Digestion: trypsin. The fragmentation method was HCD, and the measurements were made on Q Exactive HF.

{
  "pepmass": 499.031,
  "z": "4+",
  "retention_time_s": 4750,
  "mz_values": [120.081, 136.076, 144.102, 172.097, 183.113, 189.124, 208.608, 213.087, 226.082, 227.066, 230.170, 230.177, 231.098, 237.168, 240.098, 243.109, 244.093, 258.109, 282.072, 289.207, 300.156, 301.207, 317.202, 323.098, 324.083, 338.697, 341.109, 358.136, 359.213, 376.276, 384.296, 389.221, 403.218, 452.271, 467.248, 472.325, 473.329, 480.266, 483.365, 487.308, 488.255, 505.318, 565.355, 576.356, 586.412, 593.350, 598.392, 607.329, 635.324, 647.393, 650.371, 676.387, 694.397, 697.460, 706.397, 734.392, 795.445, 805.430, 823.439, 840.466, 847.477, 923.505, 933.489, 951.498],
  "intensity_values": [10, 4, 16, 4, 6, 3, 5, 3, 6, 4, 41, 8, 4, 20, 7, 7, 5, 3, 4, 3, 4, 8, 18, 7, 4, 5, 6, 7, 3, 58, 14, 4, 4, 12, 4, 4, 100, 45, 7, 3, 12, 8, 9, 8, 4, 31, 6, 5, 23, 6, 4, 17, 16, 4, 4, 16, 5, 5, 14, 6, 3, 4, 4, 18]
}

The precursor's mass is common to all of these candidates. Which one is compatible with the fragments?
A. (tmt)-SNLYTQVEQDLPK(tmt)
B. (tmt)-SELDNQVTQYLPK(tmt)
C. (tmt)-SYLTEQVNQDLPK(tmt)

C = (tmt)-SYLTEQVNQDLPK(tmt). Matched b and y ions by option: 5 for A, 5 for B and 10 for C.

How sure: high, 99%
Labelled peaks: 376.28 y1 | 473.33 y2 | 237.17 y2(2+) | 586.41 y3 | 317.20 b1 | 480.27 b2 | 593.35 b3 | 694.40 b4 | 823.44 b5 | 951.50 b6 | 676.39 b4-H2O | 805.43 b5-H2O | 933.49 b6-H2O | 289.21 a1 | 452.27 a2 | 565.36 a3 | 795.45 a5 | 923.51 a6 | 213.09 internal-TE-H2O | 231.10 internal-TE | 240.10 internal-EQ-H2O | 243.11 internal-NQ | 244.09 internal-QD | 258.11 internal-EQ | 358.14 internal-NQD | 136.08 imm. Y | 230.17 whole tag